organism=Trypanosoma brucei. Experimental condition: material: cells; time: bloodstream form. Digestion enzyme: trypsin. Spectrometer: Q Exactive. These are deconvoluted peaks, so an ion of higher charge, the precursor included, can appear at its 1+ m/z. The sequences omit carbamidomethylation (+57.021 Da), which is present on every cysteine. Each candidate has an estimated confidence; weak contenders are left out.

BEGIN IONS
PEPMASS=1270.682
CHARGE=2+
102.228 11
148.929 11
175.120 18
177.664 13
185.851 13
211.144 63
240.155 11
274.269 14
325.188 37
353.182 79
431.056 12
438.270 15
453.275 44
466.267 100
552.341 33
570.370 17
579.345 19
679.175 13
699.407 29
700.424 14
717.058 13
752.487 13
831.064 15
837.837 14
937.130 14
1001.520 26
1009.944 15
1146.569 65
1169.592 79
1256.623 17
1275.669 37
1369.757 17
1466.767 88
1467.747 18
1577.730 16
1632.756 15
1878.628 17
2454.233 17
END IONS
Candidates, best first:
1. VFPLIEVFEPISPAPIELDEGTK, probability 90%
Cleavages seen: 6 of 22 | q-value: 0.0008 | Taxon: Trypanosoma brucei | Measured neutral mass: 2539.349 Da
Explained peaks:
466.267  PISPA internal
1466.767  y14
353.182  SPAP internal
1169.592  y11
552.341  PLIEV internal
699.407  b6
1001.520  y9
1256.623  y12
570.370  b5